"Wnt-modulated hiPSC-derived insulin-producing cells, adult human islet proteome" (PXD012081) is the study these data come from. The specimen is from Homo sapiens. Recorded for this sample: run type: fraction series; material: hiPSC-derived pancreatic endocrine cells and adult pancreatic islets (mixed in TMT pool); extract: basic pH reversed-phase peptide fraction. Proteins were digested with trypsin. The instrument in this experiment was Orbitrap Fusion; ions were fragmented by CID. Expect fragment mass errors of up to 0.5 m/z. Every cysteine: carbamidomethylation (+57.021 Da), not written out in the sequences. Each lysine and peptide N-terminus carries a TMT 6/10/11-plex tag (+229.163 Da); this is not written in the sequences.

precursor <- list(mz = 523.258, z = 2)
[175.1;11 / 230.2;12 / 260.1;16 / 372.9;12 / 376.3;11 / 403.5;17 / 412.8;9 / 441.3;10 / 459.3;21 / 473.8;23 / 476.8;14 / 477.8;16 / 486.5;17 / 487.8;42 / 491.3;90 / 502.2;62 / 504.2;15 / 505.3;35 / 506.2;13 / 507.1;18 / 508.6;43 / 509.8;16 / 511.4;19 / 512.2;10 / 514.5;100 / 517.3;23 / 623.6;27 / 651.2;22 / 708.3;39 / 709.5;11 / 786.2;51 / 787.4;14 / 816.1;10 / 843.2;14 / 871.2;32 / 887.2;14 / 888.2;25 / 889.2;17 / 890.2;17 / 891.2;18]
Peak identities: 175.1 (y1); 504.2 (b3); 651.2 (b4); 708.3 (b5); 871.2 (b6); 514.5 (p-H2O++)
Best match: GCGFGYR (confidence 95%)
Mods: only the fixed ones
Formula: C43[13C]4H69N12[15N]O12S
Calculated monoisotopic mass: 1044.5014 Da
Share of listed intensity explained: 22%
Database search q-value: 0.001
Protein: E3 ubiquitin-protein ligase RNF123 (RNF123, Q5XPI4)
Organism: Homo sapiens
Order not fixed by the main ion series: G1-G3